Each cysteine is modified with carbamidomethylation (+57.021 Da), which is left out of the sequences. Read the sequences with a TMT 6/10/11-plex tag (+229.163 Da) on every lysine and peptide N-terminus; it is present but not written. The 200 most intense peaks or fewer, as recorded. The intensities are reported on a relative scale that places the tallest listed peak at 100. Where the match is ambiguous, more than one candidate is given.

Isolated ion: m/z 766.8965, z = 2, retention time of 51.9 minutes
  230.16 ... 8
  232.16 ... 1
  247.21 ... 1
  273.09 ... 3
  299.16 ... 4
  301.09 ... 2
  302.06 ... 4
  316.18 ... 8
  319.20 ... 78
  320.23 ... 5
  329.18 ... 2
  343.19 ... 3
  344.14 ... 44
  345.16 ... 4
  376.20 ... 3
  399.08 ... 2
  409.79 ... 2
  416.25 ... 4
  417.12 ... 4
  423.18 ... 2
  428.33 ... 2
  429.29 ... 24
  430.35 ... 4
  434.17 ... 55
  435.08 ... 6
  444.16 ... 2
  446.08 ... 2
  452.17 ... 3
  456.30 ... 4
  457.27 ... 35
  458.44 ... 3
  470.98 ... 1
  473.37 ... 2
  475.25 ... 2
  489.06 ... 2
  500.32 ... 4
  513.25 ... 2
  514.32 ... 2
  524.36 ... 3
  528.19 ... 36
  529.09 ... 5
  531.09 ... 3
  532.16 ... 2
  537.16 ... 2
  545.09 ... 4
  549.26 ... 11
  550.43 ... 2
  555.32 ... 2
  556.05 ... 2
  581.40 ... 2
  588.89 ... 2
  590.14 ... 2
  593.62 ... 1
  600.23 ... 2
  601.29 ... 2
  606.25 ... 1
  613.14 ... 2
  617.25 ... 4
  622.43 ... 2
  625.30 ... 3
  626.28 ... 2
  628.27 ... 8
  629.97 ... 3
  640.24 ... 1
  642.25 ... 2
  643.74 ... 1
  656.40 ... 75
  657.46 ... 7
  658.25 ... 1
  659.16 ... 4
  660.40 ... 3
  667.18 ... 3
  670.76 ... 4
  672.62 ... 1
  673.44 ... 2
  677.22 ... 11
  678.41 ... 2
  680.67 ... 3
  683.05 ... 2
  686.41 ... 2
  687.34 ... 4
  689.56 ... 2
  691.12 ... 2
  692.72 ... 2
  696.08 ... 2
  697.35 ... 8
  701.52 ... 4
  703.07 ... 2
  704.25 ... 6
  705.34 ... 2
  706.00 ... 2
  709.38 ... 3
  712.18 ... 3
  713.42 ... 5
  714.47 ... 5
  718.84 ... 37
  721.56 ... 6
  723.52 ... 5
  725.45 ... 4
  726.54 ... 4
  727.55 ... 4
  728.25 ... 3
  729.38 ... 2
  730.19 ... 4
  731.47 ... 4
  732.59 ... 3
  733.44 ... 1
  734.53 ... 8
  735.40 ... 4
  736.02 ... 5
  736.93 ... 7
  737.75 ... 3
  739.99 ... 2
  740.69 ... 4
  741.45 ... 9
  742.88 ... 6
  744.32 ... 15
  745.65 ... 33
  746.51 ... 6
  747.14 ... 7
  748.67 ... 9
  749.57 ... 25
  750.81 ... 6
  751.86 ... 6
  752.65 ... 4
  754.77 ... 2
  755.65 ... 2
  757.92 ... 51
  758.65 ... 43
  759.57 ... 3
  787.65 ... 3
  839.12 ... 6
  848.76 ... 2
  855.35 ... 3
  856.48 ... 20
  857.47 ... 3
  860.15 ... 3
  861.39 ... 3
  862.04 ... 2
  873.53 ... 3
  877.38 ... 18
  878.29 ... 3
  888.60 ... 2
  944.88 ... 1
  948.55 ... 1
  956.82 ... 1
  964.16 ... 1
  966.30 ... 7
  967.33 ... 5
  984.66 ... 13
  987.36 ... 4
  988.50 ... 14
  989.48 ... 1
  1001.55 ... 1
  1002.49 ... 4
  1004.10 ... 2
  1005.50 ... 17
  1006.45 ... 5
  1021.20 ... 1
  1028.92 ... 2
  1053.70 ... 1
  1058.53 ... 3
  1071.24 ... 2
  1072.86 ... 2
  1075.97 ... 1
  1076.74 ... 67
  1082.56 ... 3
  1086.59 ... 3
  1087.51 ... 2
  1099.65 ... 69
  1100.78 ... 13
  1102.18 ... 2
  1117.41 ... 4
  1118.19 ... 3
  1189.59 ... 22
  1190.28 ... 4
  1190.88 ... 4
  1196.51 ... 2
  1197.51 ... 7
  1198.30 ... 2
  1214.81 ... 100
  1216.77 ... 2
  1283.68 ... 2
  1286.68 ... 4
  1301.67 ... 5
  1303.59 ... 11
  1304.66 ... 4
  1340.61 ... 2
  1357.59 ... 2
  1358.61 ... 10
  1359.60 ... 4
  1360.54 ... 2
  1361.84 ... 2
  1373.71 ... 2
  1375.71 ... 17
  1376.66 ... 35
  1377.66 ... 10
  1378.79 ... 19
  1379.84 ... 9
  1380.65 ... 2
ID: NIAQLSQDDSGR
Probability correct: 0.99
Chemical formula: C59[13C]4H106N19[15N]O24 | Calculated monoisotopic mass: 1531.7793 Da | Mass error: -0.6 ppm | Bond coverage: 10 of 11 | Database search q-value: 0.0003 | Protein match: Polymeric immunoglobulin receptor (PIGR, P01833) | Peptide ends: one end was not made by the enzyme | Stretches of unproven order: L5-S6
Marked peaks:
316.18  a1
319.20  y3
344.14  b1
429.29  a2
434.17  y4
435.08  y4 13C
457.27  b2
458.44  b2 13C
500.32  a3
528.19  b3
529.09  b3 13C
549.26  y5
550.43  y5 13C
656.40  b4
657.46  b4 13C
677.22  y6
678.41  y6 13C
741.45  a5
757.92  p-H2O++
856.48  b6
857.47  b6 13C
877.38  y8
878.29  y8 13C
984.66  b7
988.50  y9-NH3
989.48  y9-NH3 13C
1005.50  y9
1006.45  y9 13C
1058.53  y10-H2O
1076.74  y10
1082.56  b8-NH3
1099.65  b8
1100.78  b8 13C
1189.59  y11
1214.81  b9
1301.67  b10
1358.61  b11
1359.60  b11 13C

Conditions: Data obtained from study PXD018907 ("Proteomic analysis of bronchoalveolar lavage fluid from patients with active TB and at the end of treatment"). This sample is of Homo sapiens origin. The sample: material: bronchoalveolar lavage fluid supernatant; mixed groups: active TB pretreatment and end of treatment in one TMT set; extract: albumin and IgG depleted, C18 StageTip fractionated peptides; fraction: fraction 4. Proteins were digested with trypsin. Setup: Orbitrap Fusion Lumos, CID. Fragment masses are of low resolution, good to about 0.5 m/z.